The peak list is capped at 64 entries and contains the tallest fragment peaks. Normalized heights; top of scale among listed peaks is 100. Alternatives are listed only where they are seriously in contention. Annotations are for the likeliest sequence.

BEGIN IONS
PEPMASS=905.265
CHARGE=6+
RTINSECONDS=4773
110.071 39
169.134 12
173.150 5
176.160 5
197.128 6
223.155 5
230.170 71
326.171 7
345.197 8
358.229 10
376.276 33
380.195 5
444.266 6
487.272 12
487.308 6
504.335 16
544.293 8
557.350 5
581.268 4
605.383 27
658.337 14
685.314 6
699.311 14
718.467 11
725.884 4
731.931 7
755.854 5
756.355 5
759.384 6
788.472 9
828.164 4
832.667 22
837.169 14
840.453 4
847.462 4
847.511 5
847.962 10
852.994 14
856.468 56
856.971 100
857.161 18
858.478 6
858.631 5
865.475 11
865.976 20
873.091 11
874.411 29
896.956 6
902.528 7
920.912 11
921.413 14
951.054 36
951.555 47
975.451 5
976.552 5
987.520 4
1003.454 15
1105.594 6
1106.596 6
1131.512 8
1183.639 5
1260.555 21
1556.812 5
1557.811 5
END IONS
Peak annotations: 110.071: Imm-H | 169.134: int PV-CO | 197.128: int PV | 230.170: tag ion | 326.171: int EPV | 358.229: b1 | 376.276: y1 | 380.195: int EHI | 487.272: b2 | 487.308: y2-NH3 | 504.335: y2 | 544.293: b3 | 605.383: y3 | 658.337: b4 | 699.311: b10(2+) | 718.467: y4 | 731.931: y8(2+) | 755.854: b11(2+) | 756.355: b11(2+) iso1 | 759.384: b5 | 788.472: y9(2+) | 847.511: y5 | 852.994: y10(2+) | 874.411: b6 | 902.528: y11(2+) | 920.912: b14(2+) | 921.413: b14(2+) iso1 | 951.054: y12(2+) | 951.555: y12(2+) iso1 | 976.552: y6 | 1003.454: b7 | 1105.594: y7 | 1106.596: y7 iso1 | 1131.512: b8 | 1260.555: b9
Suggested sequence: [TMT6plex]-QEGNTDEQEHIQSDHHDDK[TMT6plex]S[Phospho]NGNNEEPVELK[TMT6plex]EEEITQK[TMT6plex]
Probability correct: 80%
Other candidates: [TMT6plex]-QEGNTDEQEHIQS[Phospho]DHHDDK[TMT6plex]SNGNNEEPVELK[TMT6plex]EEEITQK[TMT6plex] 15%
Protein: RNA-binding protein, putative (PF3D7_0723900, Q8IBL4); Location: 703-740; Protein's organism: Plasmodium falciparum; Measured neutral mass: 5425.546 Da

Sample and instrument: Taxonomy: Plasmodium falciparum 3D7. The sample: strain: 3D7 DiCre PP7-HA:loxP; material: schizonts (saponin-lysed parasite pellet); medium: RPMI 1640 with Albumax II in human erythrocytes; extract: SMOAC phosphopeptide enrichment, basic reversed-phase fractionation; tmt channels: vehicle (DMSO) vs rapamycin-induced PP7 disruption, 5 each; fraction: fraction 4. Peptides were generated by digestion with trypsin. Fragment spectra were generated by HCD and measured on Orbitrap Eclipse.